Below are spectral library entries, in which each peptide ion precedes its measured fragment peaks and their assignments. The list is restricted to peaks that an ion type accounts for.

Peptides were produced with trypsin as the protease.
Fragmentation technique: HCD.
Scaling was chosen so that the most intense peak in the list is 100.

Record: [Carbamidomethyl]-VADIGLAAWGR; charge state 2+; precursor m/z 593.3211
86.096 / 16 <imm L/I>
129.102 / 100 <a1>
158.092 / 1 <y1-NH3>
159.091 / 2 <imm W>
175.118 / 4 <y1>
200.138 / 39 <a2>
228.133 / 14 <b2>
232.139 / 3 <y2>
242.149 / 5 <int GLA>
286.139 / 1 <int DIG>
343.159 / 22 <b3>
355.232 / 2 <int IGLA>
401.191 / 2 <y3-NH3>
418.218 / 2 <y3>
489.254 / 4 <y4>
513.262 / 2 <b5>
560.291 / 6 <y5>
673.375 / 3 <y6>
730.395 / 13 <y7>
843.479 / 5 <y8>
958.505 / 6 <y9>
1029.543 / 1 <y10>
Match probability: 90%

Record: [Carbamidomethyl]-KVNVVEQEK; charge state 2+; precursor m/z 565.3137
84.044 / 7 <imm E-H2O>
84.081 / 100 <imm K-NH3>
101.071 / 10 <imm Q>
129.102 / 24 <y1-H2O>
130.086 / 13 <y1-NH3>
147.113 / 12 <y1>
186.123 / 61 <b1>
257.196 / 6 <a2>
258.145 / 7 <y2-H2O>
267.181 / 3 <b2-H2O>
268.164 / 3 <b2-NH3>
276.155 / 5 <y2>
285.192 / 4 <b2>
313.186 / 11 <int VNV>
386.205 / 8 <y3-H2O>
387.187 / 7 <y3-NH3>
404.212 / 4 <y3>
442.227 / 3 <int NVVE>
515.248 / 4 <y4-H2O>
533.252 / 6 <y4>
632.320 / 8 <y5>
731.389 / 4 <y6>
845.438 / 15 <y7>
944.496 / 5 <y8>
Match probability: 85%